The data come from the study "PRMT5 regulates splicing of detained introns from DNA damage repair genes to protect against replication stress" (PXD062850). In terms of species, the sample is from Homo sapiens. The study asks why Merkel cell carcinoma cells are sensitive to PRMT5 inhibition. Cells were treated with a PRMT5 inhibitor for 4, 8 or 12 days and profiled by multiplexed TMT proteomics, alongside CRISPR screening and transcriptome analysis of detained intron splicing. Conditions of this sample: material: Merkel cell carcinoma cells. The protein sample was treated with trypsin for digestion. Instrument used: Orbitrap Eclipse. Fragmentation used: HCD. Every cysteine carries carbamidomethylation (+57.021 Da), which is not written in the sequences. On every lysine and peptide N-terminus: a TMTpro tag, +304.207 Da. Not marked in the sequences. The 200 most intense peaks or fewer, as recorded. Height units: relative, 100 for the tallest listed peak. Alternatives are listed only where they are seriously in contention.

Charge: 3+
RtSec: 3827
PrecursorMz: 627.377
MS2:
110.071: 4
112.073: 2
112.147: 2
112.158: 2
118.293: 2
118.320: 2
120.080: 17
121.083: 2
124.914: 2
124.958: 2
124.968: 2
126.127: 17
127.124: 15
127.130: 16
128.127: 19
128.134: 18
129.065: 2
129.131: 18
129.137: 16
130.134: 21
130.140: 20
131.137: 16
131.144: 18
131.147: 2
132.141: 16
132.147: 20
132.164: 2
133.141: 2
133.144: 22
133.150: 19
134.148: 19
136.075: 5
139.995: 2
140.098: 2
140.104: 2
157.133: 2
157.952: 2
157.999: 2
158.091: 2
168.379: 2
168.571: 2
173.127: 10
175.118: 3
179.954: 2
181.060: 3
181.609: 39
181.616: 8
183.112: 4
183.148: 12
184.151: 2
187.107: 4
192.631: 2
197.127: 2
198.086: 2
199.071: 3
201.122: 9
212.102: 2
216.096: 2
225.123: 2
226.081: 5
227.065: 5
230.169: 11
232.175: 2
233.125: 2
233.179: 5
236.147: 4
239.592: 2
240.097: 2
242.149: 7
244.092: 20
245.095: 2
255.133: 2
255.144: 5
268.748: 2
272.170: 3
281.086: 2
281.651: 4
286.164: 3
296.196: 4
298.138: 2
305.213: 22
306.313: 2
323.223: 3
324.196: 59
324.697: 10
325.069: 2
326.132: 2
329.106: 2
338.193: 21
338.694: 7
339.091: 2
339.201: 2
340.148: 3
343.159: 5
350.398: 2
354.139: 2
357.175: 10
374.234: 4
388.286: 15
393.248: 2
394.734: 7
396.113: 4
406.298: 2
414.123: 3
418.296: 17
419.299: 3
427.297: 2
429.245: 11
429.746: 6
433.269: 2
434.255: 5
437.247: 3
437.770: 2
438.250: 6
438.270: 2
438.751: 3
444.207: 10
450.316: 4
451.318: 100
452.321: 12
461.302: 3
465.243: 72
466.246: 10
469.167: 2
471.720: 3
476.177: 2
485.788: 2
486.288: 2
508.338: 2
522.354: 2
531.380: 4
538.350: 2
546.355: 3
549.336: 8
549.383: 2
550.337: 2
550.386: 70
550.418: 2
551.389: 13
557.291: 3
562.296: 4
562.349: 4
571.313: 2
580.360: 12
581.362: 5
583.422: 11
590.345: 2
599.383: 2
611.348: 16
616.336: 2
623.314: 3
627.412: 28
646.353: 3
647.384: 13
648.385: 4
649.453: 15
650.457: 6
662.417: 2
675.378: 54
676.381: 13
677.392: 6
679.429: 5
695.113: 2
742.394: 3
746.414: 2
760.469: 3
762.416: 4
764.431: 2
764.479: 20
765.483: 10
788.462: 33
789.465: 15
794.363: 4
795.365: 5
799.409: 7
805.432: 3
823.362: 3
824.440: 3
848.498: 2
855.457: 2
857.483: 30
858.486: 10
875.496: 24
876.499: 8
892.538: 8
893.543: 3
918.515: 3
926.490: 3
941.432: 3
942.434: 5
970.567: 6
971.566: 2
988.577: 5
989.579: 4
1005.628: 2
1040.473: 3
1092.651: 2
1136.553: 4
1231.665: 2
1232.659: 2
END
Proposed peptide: CPILSLQDVVK
Chance of being right: 99%
Molecular formula: C72[13C]14H148N16[15N]4O23S
Calculated monoisotopic mass: 1879.1098 Da
Explained intensity: 61%
Bond coverage: 10 of 10
Protein: Nucleolar protein 14 (NOP14, P78316)
Residues: 580-590
Organism: Homo sapiens
Neutral mass: 1879.109 Da
Residues whose order the peaks leave open: none
Interpreted peaks: 126.127 reporter ion | 127.124 reporter ion | 127.130 reporter ion | 128.127 reporter ion | 128.134 reporter ion | 129.131 reporter ion | 129.137 reporter ion | 130.134 reporter ion | 130.140 reporter ion | 131.137 reporter ion | 131.144 reporter ion | 131.147 reporter ion | 132.141 reporter ion | 132.147 reporter ion | 133.141 reporter ion | 133.144 reporter ion | 133.150 reporter ion | 134.148 reporter ion | 173.127 internal LS-CO | 183.112 internal LS-H2O | 201.122 internal LS | 216.096 internal QD-CO | 242.149 internal LQ | 244.092 internal QD | 245.095 internal QD 13C | 305.213 intact tag | 343.159 internal QDV | 357.175 internal LQD | 374.234 y4-NH3++ | 437.247 a1 | 437.770 y5-H2O++ | 438.270 y5-H2O++ 13C | 444.207 internal SLQD | 451.318 y1 | 452.321 y1 13C | 465.243 b1 | 466.246 b1 13C | 550.386 y2 | 551.389 y2 13C | 562.296 b2 | 647.384 a3 | 648.385 a3 13C | 649.453 y3 | 650.457 y3 13C | 675.378 b3 | 676.381 b3 13C | 760.469 a4 | 764.479 y4 | 765.483 y4 13C | 788.462 b4 | 789.465 b4 13C | 857.483 b5-H2O | 858.486 b5-H2O 13C | 875.496 b5 | 876.499 b5 13C | 892.538 y5 | 893.543 y5 13C | 970.567 b6-H2O | 971.566 b6-H2O 13C | 988.577 b6 | 989.579 b6 13C | 1005.628 y6 | 1092.651 y7 | 1231.665 b8 | 1232.659 b8 13C